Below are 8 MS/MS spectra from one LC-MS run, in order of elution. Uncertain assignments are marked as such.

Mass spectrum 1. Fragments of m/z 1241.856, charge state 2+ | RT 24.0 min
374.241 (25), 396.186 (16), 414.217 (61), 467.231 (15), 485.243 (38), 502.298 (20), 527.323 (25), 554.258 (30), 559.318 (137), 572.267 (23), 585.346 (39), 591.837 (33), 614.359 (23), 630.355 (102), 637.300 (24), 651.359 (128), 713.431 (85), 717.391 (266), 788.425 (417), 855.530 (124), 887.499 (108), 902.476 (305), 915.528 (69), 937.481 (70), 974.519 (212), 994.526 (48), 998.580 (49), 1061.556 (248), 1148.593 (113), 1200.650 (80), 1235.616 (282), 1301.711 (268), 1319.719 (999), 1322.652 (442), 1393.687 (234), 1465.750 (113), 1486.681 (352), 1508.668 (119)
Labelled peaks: no assignments
Leading candidate: unknown

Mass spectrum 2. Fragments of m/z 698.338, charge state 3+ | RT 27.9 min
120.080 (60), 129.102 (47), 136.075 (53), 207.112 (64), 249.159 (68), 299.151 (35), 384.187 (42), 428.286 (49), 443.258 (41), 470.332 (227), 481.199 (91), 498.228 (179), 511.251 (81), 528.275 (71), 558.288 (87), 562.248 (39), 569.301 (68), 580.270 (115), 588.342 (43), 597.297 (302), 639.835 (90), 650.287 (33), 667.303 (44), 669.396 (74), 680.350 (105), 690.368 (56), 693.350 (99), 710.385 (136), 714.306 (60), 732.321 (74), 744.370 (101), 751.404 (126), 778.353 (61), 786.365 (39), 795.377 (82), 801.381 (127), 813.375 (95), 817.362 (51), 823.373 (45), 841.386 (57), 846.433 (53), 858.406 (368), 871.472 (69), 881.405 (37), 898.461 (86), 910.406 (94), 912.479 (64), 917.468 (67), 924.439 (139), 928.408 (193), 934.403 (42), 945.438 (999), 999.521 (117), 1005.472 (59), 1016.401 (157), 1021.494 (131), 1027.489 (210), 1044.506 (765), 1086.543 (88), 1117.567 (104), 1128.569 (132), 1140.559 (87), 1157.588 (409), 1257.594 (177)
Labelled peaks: no assignments
Leading candidate: no peptide assigned

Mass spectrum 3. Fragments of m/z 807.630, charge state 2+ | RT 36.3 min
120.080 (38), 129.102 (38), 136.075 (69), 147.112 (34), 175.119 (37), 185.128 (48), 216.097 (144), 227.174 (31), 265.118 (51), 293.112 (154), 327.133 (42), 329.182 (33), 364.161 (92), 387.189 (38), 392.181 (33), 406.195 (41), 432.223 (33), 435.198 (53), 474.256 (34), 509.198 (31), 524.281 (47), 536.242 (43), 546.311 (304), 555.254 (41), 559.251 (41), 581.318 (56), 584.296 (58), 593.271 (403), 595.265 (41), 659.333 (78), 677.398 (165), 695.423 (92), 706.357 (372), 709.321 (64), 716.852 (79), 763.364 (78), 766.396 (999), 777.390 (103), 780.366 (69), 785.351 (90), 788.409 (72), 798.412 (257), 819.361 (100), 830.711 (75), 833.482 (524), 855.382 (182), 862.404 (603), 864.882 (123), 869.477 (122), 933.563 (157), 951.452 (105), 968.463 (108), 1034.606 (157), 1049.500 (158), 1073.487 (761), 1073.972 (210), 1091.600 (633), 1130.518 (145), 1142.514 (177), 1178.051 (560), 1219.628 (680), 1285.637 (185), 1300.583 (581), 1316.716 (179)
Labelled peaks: no assignments
Leading candidate: no reliable match

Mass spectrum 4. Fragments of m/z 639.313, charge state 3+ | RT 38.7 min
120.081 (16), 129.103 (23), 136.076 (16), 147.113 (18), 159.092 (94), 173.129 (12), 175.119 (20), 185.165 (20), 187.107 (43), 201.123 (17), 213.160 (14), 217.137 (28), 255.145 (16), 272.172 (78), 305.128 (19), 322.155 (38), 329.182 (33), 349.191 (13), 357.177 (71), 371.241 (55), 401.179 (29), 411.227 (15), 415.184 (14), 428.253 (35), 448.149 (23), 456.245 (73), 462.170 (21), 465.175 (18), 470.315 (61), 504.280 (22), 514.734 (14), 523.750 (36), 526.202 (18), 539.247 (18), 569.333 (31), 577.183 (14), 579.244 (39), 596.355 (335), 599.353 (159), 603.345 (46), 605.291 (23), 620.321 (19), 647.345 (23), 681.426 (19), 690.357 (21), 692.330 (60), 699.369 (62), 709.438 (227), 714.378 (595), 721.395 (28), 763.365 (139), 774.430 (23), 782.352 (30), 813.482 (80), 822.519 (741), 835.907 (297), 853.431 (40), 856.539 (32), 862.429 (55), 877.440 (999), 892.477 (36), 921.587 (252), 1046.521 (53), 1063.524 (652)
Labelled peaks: no assignments
Leading candidate: not identified

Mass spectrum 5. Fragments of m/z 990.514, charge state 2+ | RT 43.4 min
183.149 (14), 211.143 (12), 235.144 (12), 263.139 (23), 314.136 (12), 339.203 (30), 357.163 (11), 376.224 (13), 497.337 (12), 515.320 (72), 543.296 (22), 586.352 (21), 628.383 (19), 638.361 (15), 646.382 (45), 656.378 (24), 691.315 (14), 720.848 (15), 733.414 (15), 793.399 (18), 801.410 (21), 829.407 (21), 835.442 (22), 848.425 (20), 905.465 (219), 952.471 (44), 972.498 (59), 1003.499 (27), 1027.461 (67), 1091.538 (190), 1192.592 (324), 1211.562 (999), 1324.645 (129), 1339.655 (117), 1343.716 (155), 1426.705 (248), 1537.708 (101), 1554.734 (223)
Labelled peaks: 515.320 = y5+ | 586.352 = y6+ +A | 733.414 = y7+ +F | 1343.716 = y13+ | 263.139 = b2+ +VY | 376.224 = b3+ +L | 235.144 = a2+
Leading candidate: VYLTC(cam)PVEGEVFAPALSK
Confidence in the match: good, 90%
Matched intensity: 9%; From protein: Bifunctional lysine-specific demethylase and histidyl-hydroxylase (PPAR00522_LOCUS12460, A0A7S0V8B5)

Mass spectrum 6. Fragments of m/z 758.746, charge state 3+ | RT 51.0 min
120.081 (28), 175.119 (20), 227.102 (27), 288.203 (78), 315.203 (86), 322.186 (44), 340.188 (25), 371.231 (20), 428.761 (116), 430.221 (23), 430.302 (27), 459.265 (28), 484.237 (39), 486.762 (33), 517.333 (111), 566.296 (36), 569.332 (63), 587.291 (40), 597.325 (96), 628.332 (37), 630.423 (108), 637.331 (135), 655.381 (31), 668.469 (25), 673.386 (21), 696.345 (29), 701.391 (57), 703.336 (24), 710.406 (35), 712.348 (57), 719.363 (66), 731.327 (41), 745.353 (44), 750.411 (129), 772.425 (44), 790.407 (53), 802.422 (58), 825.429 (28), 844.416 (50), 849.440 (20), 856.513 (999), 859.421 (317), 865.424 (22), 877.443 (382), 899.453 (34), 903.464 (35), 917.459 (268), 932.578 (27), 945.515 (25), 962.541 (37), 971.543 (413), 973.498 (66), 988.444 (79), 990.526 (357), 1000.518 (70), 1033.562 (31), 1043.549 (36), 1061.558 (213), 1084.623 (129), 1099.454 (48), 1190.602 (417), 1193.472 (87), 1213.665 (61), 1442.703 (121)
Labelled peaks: no assignments
Leading candidate: unassigned

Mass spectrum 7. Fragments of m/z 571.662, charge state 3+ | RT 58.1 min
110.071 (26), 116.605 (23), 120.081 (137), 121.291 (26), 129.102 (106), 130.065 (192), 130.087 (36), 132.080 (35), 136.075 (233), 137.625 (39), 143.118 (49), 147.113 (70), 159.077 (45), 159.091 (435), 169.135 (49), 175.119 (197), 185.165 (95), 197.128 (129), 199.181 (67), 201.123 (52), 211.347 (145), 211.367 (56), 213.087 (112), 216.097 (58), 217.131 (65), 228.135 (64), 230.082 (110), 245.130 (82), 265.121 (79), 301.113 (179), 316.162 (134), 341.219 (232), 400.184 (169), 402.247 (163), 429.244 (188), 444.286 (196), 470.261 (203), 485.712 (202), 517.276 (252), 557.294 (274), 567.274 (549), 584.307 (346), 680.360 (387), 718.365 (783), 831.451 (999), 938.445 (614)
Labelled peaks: 175.119 = y1+ +R | 718.365 = y6+ | 831.451 = y7+ +L | 228.135 = b3+ +AGV | 341.219 = b4+ +I | 557.294 = b6+ +TD
Leading candidate: AGVITDLVLLNC(cam)VGIR
Confidence in the match: good, 90%
Matched intensity: 29%; From protein: acetylglutamate kinase (A6XGV3)

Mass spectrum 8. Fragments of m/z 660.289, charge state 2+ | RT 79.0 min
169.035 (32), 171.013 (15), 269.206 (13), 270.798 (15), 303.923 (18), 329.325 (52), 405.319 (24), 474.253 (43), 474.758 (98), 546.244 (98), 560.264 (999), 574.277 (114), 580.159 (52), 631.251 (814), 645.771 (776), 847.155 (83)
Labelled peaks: no assignments
Leading candidate: none found

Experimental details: The material is from Polytomella sp. SAG 198.80. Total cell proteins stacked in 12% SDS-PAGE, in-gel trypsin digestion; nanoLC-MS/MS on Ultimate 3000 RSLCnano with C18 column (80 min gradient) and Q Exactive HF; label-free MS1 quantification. Conditions of this sample: strain: SAG 198.80; material: cells; medium: HBP medium with butyrate (1 gC/L); time: exponential growth phase. Digestion was done with trypsin. The instrument used was Q Exactive HF.